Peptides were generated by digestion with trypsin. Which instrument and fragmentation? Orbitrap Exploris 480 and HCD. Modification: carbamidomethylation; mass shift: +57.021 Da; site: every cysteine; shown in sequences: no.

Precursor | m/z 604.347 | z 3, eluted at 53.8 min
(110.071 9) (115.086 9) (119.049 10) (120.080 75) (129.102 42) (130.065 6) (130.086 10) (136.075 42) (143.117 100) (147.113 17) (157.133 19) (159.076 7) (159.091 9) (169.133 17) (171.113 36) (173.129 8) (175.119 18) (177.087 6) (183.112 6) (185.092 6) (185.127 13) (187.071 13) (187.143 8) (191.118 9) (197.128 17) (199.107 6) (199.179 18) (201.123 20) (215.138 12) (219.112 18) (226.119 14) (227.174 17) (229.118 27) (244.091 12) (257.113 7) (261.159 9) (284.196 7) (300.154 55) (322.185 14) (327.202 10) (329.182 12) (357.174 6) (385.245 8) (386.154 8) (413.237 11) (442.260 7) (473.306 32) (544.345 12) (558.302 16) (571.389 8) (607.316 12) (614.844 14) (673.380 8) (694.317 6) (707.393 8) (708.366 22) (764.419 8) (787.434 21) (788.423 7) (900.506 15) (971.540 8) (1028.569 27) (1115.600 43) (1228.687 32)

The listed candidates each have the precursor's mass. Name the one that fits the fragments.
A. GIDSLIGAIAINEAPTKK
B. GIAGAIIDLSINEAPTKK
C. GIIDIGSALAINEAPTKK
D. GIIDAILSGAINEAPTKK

D, which is GIIDAILSGAINEAPTKK.

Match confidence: 0.99
Marked peaks:
y1-H2O	129.102
y1-NH3	130.086
a2	143.117
y1	147.113
b2	171.113
b3	284.196
internal IDA	300.154
internal PTK	327.202
internal LSGA	329.182
internal INE	357.174
internal AILS	385.245
internal IIDA	413.237
y4	473.306
y5	544.345
y11^2	558.302
y12^2	614.844
y6	673.380
y15^2	764.419
y7	787.434
y8	900.506
y9	971.540
y10	1028.569
y11	1115.600
y12	1228.687